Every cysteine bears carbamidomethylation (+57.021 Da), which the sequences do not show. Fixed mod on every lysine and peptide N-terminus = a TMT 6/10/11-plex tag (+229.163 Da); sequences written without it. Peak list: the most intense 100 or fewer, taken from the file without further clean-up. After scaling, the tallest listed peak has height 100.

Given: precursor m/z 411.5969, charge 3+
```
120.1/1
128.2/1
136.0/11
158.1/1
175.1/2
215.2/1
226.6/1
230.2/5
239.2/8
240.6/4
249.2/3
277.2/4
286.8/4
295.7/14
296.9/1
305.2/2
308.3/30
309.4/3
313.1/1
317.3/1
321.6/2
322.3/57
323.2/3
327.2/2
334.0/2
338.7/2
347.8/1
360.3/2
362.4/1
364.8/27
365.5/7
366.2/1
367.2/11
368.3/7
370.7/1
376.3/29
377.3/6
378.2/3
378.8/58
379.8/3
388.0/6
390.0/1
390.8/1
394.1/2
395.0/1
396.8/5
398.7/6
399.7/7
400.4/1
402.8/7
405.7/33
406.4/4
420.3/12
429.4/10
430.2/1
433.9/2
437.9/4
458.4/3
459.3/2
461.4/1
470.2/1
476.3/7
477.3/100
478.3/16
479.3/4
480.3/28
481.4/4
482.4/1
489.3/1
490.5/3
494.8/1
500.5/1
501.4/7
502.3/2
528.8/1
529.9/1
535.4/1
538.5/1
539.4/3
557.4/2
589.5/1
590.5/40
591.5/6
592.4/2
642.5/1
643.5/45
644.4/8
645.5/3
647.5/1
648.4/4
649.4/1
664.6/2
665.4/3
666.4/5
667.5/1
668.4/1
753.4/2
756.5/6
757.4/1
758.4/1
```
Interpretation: GAERLTK (favoured, 75%)
Labelled peaks:
m/z 376.3: y1
m/z 477.3: y2
m/z 239.2: y2(2+)
m/z 590.5: y3
m/z 295.7: y3(2+)
m/z 643.5: b4
m/z 322.3: b4(2+)
m/z 756.5: b5
m/z 378.8: b5(2+)
m/z 364.8: y4-H2O(2+)
m/z 420.3: b6-H2O(2+)
m/z 429.4: b6(2+) or y5-H2O(2+)
m/z 405.7: precursor-H2O(3+)
m/z 377.3: y1 M+1
m/z 478.3: y2 M+1
m/z 591.5: y3 M+1
m/z 644.4: b4 M+1
m/z 757.4: b5 M+1

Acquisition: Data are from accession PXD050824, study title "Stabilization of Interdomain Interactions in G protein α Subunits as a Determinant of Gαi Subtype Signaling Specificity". Organism of origin: Homo sapiens. enzyme=trypsin. Spectra were acquired by CID fragmentation; the instrument was Orbitrap Fusion. Fragment masses are of low resolution, good to about 0.5 m/z.